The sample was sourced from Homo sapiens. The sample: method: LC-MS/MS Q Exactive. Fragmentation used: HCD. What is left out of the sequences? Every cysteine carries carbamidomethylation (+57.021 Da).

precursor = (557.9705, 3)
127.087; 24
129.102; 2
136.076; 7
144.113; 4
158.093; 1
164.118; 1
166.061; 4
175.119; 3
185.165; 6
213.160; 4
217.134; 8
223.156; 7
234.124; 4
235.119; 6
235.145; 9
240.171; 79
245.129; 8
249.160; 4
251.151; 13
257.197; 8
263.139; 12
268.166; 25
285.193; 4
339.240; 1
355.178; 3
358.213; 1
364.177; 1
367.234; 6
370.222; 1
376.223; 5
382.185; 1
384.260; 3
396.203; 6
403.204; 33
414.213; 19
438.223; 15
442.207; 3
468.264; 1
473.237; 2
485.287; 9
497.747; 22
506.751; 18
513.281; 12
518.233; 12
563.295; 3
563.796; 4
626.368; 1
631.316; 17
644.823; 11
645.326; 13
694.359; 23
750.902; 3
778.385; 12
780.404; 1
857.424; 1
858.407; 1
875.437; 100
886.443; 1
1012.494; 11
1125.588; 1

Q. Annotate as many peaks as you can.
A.
136.076,immonium Y
144.113,a1
158.093,y1-NH3
175.119,y1
185.165,internal LV-CO
213.160,internal LV
217.134,internal PF-CO
223.156,internal IH-CO
235.119,internal HP
235.145,internal VY-CO
245.129,internal PF
251.151,internal IH
257.197,a2
263.139,internal VY
268.166,b2-NH3
285.193,b2
358.213,internal PFI
367.234,b3-NH3
376.223,internal LVY
382.185,internal HPF
384.260,b3
403.204,y4
414.213,internal YIH
438.223,y8^2
473.237,internal PFID
497.747,y9-H2O^2
506.751,y9^2
513.281,internal VYIH
518.233,y5
563.295,y10^2
563.796,y10^2 isotope
631.316,y6
644.823,y11^2
645.326,y11^2 isotope
694.359,y12^2
750.902,y13^2
778.385,y7
857.424,y8-H2O
858.407,y8-NH3
875.437,y8
1012.494,y9
1125.588,y10

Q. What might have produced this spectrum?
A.
#1 [Carbamyl]-KLVYIHPFIDGNGR: 99%